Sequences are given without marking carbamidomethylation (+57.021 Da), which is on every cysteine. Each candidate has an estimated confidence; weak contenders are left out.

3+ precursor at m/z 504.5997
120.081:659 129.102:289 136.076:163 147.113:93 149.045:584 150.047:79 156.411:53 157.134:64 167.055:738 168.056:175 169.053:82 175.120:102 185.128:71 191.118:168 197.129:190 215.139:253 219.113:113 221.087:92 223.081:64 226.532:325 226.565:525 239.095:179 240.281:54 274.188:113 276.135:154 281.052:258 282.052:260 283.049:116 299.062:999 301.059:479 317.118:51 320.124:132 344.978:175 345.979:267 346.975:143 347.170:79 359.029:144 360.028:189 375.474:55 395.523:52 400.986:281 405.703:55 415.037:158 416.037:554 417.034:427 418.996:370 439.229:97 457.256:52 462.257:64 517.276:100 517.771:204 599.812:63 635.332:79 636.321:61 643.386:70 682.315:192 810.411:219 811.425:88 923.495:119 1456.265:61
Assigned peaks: 175.120 [y(1)], 439.229 [y(3)], 682.315 [y(5)], 810.411 [y(6)], 405.703 [y(6)++], 923.495 [y(7)], 462.257 [y(7)++], 599.812 [y(9)++], 635.332 [y(10)++], 517.276 [y(8)-H2O++], 517.771 [y(8)-NH3++], 215.139 [a(2)], 120.081 [F immonium], 136.076 [Y immonium]
Proposed peptides:
1) ELAFQIKNEYTR (secure)
Mods: none | Molecular formula: C68H106N18O21 | Theoretical neutral mass: 1510.7780 Da | Precursor error: -0.5 ppm | Bonds covered: 7 of 11 | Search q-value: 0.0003 | Precursor neutral mass: 1510.777 Da

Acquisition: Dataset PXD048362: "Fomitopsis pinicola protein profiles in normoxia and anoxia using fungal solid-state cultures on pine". Sample origin: Fomitopsis pinicola. The digestion used trypsin. Instrument of acquisition: Orbitrap Exploris 480.